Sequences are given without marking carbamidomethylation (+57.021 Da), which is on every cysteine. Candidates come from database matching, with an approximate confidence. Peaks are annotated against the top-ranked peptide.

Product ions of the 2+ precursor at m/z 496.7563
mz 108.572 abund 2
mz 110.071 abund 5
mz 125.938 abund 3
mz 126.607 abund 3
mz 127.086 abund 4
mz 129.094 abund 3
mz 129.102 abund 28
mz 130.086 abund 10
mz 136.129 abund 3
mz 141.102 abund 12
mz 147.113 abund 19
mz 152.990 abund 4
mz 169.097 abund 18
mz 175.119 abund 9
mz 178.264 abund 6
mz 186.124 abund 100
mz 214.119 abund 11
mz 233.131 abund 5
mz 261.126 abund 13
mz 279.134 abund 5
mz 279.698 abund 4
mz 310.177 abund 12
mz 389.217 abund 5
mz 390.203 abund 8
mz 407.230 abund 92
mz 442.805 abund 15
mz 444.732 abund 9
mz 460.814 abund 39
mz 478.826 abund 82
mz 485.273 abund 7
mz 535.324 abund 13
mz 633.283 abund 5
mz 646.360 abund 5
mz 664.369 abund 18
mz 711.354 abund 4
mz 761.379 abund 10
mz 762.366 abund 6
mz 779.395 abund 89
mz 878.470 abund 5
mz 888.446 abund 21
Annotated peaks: 147.113 = y1, 310.177 = y2, 407.230 = y3, 535.324 = y4, 664.369 = y5, 779.395 = y6, 390.203 = y6^2, 878.470 = y7, 214.119 = b2, 129.102 = y1-H2O, 130.086 = y1-NH3, 389.217 = y3-H2O, 646.360 = y5-H2O, 761.379 = y6-H2O, 762.366 = y6-NH3, 186.124 = a2, 233.131 = int. PY-CO, 261.126 = int. PY
Interpretation: NVDEKPYK
ID confidence: 0.99
Precursor mass error: +0.6 ppm
Measured neutral mass: 991.498 Da
Residues the ladder does not order: none

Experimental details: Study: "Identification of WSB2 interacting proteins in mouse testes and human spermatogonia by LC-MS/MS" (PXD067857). Species listed for the study: Homo sapiens and Mus musculus. Sample conditions: material: testis lysate; treatment: anti-WSB2 pull-down. Protease used: trypsin. The peptides were measured on Orbitrap Fusion Lumos. Where isotope peaks gave a fragment's charge, it was converted to its singly charged m/z.